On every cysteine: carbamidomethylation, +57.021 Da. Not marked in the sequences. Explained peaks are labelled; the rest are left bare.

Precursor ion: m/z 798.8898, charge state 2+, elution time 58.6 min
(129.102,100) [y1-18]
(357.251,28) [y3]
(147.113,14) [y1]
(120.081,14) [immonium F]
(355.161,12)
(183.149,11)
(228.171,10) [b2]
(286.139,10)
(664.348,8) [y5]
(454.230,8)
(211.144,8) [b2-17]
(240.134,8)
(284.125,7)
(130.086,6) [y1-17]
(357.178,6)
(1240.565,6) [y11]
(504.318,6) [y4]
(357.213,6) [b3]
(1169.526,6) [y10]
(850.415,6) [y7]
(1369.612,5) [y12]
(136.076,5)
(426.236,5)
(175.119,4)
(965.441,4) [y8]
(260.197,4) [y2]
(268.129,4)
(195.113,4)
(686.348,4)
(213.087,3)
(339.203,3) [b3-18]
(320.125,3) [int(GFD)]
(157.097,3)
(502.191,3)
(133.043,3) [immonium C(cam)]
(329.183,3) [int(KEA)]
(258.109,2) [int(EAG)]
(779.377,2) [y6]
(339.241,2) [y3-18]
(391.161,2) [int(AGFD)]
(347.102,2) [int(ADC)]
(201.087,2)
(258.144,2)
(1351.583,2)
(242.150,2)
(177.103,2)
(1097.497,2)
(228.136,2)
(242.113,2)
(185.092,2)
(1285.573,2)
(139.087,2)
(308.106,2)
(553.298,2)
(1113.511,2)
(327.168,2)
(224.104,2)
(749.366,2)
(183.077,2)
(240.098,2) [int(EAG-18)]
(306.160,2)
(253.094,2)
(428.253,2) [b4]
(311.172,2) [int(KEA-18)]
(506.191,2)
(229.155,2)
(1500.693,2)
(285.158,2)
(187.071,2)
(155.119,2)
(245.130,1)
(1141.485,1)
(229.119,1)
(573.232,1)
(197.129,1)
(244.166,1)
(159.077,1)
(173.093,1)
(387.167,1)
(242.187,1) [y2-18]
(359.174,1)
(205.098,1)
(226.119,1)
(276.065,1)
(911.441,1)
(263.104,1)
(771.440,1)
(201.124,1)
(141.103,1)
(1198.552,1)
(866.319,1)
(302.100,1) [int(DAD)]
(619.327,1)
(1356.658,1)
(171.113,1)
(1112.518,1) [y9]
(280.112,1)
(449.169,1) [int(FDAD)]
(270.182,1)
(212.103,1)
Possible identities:
1. VKEAGFDADCFPLK (prob. 0.99)
Modifications: only the fixed ones
Formula: C72H109N17O22S
Theoretical neutral mass: 1595.7654 Da
Matched intensity: 60%
Bonds covered: 12 of 13
Species: Treponema denticola
Observed mass: 1595.765 Da

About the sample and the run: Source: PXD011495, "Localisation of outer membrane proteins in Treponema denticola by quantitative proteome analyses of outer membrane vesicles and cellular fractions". Derived from Treponema denticola ATCC 35405. Label-free proteomics of Treponema denticola outer membrane vesicles and cellular fractions to localise outer membrane proteins and lipoproteins. Whole cell samples are compared with other fractions across replicates. Sample conditions: strain: ATCC 35405. Protein cleavage by trypsin. MS instrument: Q Exactive.